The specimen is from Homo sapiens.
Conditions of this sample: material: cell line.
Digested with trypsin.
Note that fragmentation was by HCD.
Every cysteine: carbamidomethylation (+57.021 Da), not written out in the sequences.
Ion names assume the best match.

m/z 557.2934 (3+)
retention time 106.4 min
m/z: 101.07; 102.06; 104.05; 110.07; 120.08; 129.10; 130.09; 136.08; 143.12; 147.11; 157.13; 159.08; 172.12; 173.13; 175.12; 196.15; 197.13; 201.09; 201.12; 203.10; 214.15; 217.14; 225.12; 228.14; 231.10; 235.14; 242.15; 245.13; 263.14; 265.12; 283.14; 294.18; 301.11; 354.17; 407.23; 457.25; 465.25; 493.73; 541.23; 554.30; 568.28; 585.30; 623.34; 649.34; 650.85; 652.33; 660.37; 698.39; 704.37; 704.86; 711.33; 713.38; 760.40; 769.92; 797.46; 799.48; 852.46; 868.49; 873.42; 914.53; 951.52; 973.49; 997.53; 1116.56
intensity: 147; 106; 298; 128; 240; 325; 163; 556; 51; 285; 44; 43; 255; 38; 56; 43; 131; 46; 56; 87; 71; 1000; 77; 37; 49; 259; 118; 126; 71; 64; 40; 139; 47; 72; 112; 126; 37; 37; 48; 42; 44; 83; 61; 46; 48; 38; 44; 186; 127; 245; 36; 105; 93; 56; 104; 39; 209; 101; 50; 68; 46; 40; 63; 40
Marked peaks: 101.07 -> imm Q | 102.06 -> imm E | 104.05 -> imm M | 120.08 -> imm F | 129.10 -> y1-H2O+ | 130.09 -> y1-NH3+ | 136.08 -> imm Y | 147.11 -> y1+ | 201.09 -> internal EA | 214.15 -> internal IQ-CO | 217.14 -> a2+ | 242.15 -> internal IQ | 245.13 -> b2+ | 294.18 -> y2+ | 301.11 -> internal QGD | 457.25 -> y3+ | 568.28 -> y4-NH3+ | 585.30 -> y4+ | 649.34 -> y11++ | 698.39 -> y5+ | 704.37 -> y12-H2O++ | 704.86 -> y12-NH3++ | 713.38 -> y12++ | 769.92 -> y13++ | 797.46 -> y6+ | 868.49 -> y7+ | 873.42 -> b8+ | 997.53 -> y8+
Assignment: MIQGDKEAVLQYFK [almost certain]
Modified residues: none
Chemical formula: C76H120N18O22S
Precursor error: +2.3 ppm
Taxon: Homo sapiens
Measured neutral mass: 1668.858 Da
Order not shown by the fragments: G4-K6